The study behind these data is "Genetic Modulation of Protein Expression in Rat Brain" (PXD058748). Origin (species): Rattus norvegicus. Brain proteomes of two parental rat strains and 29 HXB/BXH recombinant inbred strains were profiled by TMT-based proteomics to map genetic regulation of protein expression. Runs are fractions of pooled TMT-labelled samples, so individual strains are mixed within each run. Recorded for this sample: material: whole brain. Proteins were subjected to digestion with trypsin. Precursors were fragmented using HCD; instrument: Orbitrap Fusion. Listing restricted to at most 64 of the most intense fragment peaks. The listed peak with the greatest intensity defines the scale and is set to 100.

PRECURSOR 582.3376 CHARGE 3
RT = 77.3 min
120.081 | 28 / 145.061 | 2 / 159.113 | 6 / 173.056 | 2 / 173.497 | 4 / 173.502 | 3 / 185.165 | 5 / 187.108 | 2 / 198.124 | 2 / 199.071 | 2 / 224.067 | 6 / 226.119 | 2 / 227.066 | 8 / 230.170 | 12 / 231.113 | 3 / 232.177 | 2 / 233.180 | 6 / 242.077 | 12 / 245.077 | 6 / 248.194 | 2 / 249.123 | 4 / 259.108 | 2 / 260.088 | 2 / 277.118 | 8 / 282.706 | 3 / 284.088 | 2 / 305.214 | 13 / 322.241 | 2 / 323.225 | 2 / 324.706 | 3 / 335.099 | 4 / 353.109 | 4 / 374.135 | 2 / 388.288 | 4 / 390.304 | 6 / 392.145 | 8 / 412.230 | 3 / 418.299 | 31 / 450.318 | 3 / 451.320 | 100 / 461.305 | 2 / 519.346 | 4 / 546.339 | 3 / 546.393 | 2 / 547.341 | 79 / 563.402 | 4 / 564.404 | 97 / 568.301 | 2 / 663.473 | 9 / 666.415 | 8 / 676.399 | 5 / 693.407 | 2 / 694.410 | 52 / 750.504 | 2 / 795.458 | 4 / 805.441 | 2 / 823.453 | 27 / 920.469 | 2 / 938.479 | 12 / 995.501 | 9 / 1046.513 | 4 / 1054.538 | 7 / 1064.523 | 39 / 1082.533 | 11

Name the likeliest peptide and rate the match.
* [+304.2071]-LEFEDGSVLK[+304.2071] (almost certain)

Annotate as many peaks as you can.
120.081 (immonium F), 145.061 (int(GS)), 159.113 (int(SV-CO)), 173.056 (int(DG)), 187.108 (int(SV)), 227.066 (int(ED-H2O)), 242.077 (int(DGS-H2O)), 245.077 (int(ED)), 249.123 (int(EF-CO)), 259.108 (int(EF-H2O)), 260.088 (int(DGS)), 277.118 (int(EF)), 282.706 (y2++), 305.214 (whole tag), 374.135 (int(FED-H2O)), 390.304 (a1), 392.145 (int(FED)), 418.299 (b1), 451.320 (y1), 519.346 (a2), 546.393 (y2-H2O), 547.341 (b2), 564.404 (y2), 663.473 (y3), 666.415 (a3), 676.399 (b3-H2O), 694.410 (b3), 750.504 (y4), 795.458 (a4), 805.441 (b4-H2O), 823.453 (b4), 920.469 (b5-H2O), 938.479 (b5), 995.501 (b6), 1054.538 (a7), 1064.523 (b7-H2O), 1082.533 (b7)

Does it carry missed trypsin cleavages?
It has none.

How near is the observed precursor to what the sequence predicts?
Referenced to the computed m/z of 582.3374, the error is +0.3 ppm.

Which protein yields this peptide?
Ubiquitin carboxyl-terminal hydrolase isozyme L1 (Uchl1, Q00981), residues 106 to 115.